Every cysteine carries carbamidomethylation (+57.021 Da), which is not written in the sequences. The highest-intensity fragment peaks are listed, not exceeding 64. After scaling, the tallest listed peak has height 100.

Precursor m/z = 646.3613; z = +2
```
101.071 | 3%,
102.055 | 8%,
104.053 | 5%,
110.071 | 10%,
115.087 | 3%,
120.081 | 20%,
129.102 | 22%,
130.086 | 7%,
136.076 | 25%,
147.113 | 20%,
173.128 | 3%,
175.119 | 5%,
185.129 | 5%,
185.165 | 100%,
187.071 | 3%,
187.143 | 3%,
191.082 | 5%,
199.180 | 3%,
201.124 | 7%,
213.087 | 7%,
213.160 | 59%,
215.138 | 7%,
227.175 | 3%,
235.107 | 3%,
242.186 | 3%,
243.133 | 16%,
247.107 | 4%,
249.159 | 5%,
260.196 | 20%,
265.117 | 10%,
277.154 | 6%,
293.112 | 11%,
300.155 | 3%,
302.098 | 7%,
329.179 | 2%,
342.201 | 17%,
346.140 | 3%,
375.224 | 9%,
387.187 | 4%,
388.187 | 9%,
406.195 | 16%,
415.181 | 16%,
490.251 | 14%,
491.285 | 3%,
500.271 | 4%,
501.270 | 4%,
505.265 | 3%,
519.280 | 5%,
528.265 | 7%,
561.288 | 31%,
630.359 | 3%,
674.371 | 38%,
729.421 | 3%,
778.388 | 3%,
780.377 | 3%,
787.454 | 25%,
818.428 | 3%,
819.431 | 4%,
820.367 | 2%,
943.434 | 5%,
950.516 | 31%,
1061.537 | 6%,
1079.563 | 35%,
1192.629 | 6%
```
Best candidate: VLEYLLADDIK (prob. 99%)
Modifications: none
Formula: C60H98N12O19
Calculated monoisotopic mass: 1290.7071 Da
Mass error: +0.7 ppm
Explained intensity: 81%
Cleavages seen: 9 of 10
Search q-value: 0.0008
Organism: Pseudoramibacter alactolyticus
Precursor neutral mass: 1290.708 Da
Order taken from the database: V1-L2
Fragment matches: 147.113 y1, 260.196 y2, 375.224 y3, 490.251 y4, 561.288 y5, 674.371 y6, 787.454 y7, 950.516 y8, 1079.563 y9, 213.160 b2, 342.201 b3, 505.265 b4, 129.102 y1-18, 130.086 y1-17, 242.186 y2-18, 329.179 y6-17(2+), 185.165 a2, 185.129 int. LA, 187.071 int. AD, 199.180 int. LL-28, 215.138 int. LE-28, 227.175 int. LL, 243.133 int. LE, 249.159 int. YL-28, 265.117 int. EY-28, 277.154 int. YL, 293.112 int. EY, 300.155 int. LAD, 302.098 int. ADD, 388.187 int. LEY-18, 406.195 int. LEY, 415.181 int. LADD, 519.280 int. LEYL, 102.055 imm E, 136.076 imm Y

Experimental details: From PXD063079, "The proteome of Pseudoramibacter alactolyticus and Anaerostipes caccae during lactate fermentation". The study covers Anaerostipes caccae and Pseudoramibacter alactolyticus. Enzyme used for proteolysis: trypsin. MS instrument: Q Exactive | fragmentation: HCD.